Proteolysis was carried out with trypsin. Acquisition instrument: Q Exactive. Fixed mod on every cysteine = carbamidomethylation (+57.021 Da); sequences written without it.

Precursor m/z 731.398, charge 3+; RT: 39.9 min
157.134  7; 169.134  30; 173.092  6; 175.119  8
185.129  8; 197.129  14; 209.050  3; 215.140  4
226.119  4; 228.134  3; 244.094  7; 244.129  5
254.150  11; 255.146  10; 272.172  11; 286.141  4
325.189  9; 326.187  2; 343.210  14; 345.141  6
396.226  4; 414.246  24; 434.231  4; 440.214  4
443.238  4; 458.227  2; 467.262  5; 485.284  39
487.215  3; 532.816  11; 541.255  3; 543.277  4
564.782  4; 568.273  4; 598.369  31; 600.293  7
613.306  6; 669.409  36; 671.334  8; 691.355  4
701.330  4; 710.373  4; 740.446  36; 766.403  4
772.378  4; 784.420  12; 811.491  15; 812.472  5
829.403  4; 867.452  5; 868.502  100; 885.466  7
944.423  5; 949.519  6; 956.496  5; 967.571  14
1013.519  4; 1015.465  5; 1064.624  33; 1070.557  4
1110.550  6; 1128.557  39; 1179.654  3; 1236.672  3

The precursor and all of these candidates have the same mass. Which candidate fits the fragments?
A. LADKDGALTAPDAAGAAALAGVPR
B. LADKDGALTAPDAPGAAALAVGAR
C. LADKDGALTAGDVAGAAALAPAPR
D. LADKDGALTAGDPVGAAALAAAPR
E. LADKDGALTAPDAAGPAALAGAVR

D, which is LADKDGALTAGDPVGAAALAAAPR. b and y ions matched in the spectrum: 11 for A, 10 for B, 18 for C, 27 for D and 10 for E.

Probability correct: 99%
Assigned peaks: y1 = 175.119, y2 = 272.172, y3 = 343.210, y4 = 414.246, y5 = 485.284, y6 = 598.369, y7 = 669.409, y8 = 740.446, y10 = 868.502, y11 = 967.571, y12 = 1064.624, y12(2+) = 532.816, y13 = 1179.654, y14 = 1236.672, b2 = 185.129, b5 = 543.277, b6 = 600.293, b7 = 671.334, b8 = 784.420, b9 = 885.466, b9(2+) = 443.238, b10 = 956.496, b11 = 1013.519, b12 = 1128.557, b12(2+) = 564.782, b13(2+) = 613.306, b15(2+) = 691.355, y2-NH3 = 255.146, y3-NH3 = 326.187, b8-H2O = 766.403, b9-H2O = 867.452, b9-H2O(2+) = 434.231, b12-H2O = 1110.550, a2 = 157.134, int PV-CO = 169.134, int TA = 173.092, int PV = 197.129, int LT = 215.140, int VGA = 228.134, int DGA = 244.094, int DK = 244.129, int PVG = 254.150, int PVGA = 325.189, int TAGD = 345.141, int PVGAA = 396.226, int PVGAAA = 467.262